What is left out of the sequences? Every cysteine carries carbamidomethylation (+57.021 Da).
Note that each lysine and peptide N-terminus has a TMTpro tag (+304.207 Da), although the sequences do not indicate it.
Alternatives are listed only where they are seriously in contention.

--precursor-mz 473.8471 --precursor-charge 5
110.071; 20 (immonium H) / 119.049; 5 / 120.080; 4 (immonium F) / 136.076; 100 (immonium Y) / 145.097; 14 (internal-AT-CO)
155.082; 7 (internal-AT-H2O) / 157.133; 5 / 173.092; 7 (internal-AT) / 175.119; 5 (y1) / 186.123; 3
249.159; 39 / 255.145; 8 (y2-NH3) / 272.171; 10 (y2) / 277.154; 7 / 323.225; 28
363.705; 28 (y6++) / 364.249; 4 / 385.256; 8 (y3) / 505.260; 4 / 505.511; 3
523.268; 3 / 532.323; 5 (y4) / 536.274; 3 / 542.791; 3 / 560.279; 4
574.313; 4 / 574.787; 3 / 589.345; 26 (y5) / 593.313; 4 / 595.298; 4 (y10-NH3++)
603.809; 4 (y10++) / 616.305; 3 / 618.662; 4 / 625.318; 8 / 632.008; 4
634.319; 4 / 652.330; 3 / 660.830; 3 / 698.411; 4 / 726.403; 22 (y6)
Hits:
- YLATASTM[+15.9949]DHAR[+0.9840]HGFLPR 40%
- none of these 60%

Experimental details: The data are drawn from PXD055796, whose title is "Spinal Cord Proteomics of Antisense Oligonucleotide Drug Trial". The sample material stems from Homo sapiens. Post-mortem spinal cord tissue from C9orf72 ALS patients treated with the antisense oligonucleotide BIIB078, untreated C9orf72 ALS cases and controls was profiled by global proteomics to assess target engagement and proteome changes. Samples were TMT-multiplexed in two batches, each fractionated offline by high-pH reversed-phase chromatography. Protease used: trypsin. Tandem mass spectra were obtained on Orbitrap Astral by means of HCD fragmentation.